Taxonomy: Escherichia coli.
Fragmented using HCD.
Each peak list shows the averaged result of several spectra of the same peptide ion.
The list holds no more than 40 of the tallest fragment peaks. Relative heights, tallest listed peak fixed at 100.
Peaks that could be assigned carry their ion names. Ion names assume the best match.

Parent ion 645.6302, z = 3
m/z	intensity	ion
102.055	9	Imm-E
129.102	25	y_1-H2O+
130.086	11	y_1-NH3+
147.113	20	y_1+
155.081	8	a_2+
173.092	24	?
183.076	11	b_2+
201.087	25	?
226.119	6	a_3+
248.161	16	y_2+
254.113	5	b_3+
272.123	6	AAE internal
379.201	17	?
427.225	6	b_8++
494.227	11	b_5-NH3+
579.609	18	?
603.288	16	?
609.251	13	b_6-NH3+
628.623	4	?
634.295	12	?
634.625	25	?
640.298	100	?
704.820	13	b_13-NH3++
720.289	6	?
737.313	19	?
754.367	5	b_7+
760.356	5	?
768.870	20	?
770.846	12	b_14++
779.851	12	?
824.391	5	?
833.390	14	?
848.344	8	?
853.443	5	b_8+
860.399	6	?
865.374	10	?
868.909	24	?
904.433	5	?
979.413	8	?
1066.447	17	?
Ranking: {"E[-18.0106]AAEKDKVSNQQDDM[+15.9949]TK": "probable"}
Chemical formula: C77H127N23O33S; Monoisotopic mass: 1933.8687 Da; Share of listed intensity explained: 31%; Bonds covered: 7 of 16; Stretches of unproven order: E1-A2, E4-K7, S9-D14